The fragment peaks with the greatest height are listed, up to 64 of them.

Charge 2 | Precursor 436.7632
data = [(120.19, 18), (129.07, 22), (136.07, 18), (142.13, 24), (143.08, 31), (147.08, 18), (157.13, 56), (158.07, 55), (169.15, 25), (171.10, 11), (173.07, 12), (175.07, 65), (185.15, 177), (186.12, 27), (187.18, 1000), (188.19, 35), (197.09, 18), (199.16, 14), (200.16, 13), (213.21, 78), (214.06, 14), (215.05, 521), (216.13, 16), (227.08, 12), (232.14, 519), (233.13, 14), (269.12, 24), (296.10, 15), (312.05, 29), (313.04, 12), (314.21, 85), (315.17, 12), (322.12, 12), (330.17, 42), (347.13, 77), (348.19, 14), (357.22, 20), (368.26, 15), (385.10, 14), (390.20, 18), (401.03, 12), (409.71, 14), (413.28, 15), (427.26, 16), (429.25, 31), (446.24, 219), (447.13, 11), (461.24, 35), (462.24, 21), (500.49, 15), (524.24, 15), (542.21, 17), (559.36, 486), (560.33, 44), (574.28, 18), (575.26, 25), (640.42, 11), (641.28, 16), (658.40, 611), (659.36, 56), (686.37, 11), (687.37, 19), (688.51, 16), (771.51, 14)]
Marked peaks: 175.07: y1+ +R, 232.14: y2+ +G, 347.13: y3+ +D, 446.24: y4+ +V, 559.36: y5+ +L, 658.40: y6+ +V, 215.05: b2+ +TL, 314.21: b3+ +V, 157.13: y1-H2O+, 330.17: y3-NH3+, 429.25: y4-NH3+, 187.18: a2+, 447.13: y4+ isotope, 560.33: y5+ isotope, 659.36: y6+ isotope
Rank 1: TLVLVDGR
Posterior probability: 99%
Competing matches: none
Modifications: none | Theoretical neutral mass: 871.5127 Da | Share of listed intensity explained: 77% | Backbone bonds with an ion: 6 of 7

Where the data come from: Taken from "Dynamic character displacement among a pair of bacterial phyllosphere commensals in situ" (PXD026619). The study's record names Rhizobium sp. Leaf68 and Sphingomonas sp. Leaf257. Proteolysis: trypsin. Instrument: Orbitrap Fusion; fragmentation: HCD. Fragment m/z values are accurate only to about 0.5.